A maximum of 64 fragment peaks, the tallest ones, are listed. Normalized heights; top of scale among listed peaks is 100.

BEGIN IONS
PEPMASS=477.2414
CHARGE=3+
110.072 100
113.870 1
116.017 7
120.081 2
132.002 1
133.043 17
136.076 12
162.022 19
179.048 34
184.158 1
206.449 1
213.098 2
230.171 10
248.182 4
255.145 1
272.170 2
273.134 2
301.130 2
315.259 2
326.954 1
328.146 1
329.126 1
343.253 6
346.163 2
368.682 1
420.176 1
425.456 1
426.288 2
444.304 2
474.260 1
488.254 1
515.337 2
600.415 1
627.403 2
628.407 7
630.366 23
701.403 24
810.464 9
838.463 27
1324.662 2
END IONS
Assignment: [TMT6plex]-LTADAHHYLC[Carbamidomethyl]
Confidence: 99%
Next best: nothing close
PTMs: a TMT 6/10/11-plex tag on the N-terminus and carbamidomethylation on C10; Precursor mass error: +0.1 ppm; Explained intensity: 81%; Bond coverage: 7 of 9; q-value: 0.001; Termini: one end was not made by the enzyme; Order not shown by the fragments: H7-L9
Annotated peaks:
110.072	imm H
179.048	y1
838.463	b6
701.403	b5
630.366	b4
133.043	imm C(cam)
136.076	imm Y
230.171	cleaved tag
810.464	a6
343.253	b1
444.304	b2
301.130	internal HY
315.259	a1
273.134	internal HY-CO
346.163	internal AHH
426.288	b2-H2O
515.337	b3

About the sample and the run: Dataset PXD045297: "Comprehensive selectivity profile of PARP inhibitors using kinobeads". organism=Homo sapiens. Sample conditions: material: lysate mix of HEK293, K-562, HepG2 cells and placenta; method: kinobeads pull-down, TMT labelled. Protease used: trypsin.